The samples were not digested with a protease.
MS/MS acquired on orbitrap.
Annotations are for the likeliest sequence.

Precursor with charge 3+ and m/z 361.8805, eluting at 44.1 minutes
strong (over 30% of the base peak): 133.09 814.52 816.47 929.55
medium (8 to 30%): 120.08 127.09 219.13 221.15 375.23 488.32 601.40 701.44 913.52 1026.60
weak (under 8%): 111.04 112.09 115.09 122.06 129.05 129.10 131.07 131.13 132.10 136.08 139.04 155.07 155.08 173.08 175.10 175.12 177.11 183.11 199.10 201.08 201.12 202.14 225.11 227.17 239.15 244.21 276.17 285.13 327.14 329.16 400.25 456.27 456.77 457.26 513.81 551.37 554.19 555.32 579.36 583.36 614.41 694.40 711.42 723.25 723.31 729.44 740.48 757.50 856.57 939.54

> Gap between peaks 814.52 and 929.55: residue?
Between the peaks lies a gap of 115.03, matching aspartate (D), for which the residue mass is 115.03.

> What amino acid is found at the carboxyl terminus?
Leucine or isoleucine (L/I)

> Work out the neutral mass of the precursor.
The neutral mass is 1082.620 Da, from (m/z − 1.00728) × 3.

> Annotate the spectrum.
y8 at 929.55 | y7 at 814.52 | a2 at 127.09 | y2 at 219.13 | y9 at 1026.60 | y5 at 601.40 | y4 at 488.32 | y3 at 375.23 | internal LI at 227.17 | y6-NH3 at 740.48 | y9^2 at 513.81 | b2 at 155.08 | y1 at 132.10 | y6 at 757.50 | immonium R-NH3 at 112.09 | y8-NH3^2 at 456.77 | y2-H2O at 201.12 | y8-H2O^2 at 456.27 | internal DGR at 329.16

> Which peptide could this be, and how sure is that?
1. GPDGRLIRSL - firm

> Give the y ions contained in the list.
y1, y2, y3, y4, y5, y6, y7, y8 and y9.

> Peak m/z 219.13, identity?
The identity of the m/z 219.13 peak is y2: the last 2 residues (SL), charge 1+.